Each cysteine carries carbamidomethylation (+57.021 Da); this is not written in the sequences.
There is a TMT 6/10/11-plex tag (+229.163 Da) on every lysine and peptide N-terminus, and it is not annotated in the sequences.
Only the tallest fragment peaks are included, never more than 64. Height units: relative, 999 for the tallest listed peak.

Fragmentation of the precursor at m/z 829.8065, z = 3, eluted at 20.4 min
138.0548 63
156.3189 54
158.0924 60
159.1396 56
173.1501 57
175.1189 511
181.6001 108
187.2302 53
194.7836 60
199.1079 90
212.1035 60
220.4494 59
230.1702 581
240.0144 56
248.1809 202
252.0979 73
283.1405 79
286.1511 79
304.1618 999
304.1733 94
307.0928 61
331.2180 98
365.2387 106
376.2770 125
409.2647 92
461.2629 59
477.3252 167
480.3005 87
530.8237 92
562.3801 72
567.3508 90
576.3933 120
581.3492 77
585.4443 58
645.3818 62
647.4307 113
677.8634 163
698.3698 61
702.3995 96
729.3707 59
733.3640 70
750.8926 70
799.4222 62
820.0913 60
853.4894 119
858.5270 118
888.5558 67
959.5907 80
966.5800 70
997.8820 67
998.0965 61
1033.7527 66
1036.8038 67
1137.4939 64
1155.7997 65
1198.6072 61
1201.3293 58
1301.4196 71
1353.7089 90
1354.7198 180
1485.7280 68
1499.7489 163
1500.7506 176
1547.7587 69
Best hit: KTEAATTAGNPEPNAVTK, probability 99%
Calculated mass: 2486.3949 Da; Mass error: +1.1 ppm; Source protein: Microtubule-associated protein (Map4, A0A8I6ART8); Taxon: Rattus norvegicus; Order not shown by the fragments: K1-E3, A8-G9, P11-E12, P13-N14
Fragment ions: 230.1702 whole tag; 477.3252 y2; 376.2770 y1; 576.3933 y3; 858.5270 y6; 647.4307 y4; 702.3995 b10++; 409.2647 b3++; 530.8237 b6++; 480.3005 b5++; 959.5907 b5; 581.3492 b7++; 888.5558 b4; 645.3818 b9++

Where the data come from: Source organism: Rattus norvegicus. Sample conditions: material: whole brain. Proteins were proteolysed with trypsin. Instrument: Orbitrap Fusion (fragmentation by HCD).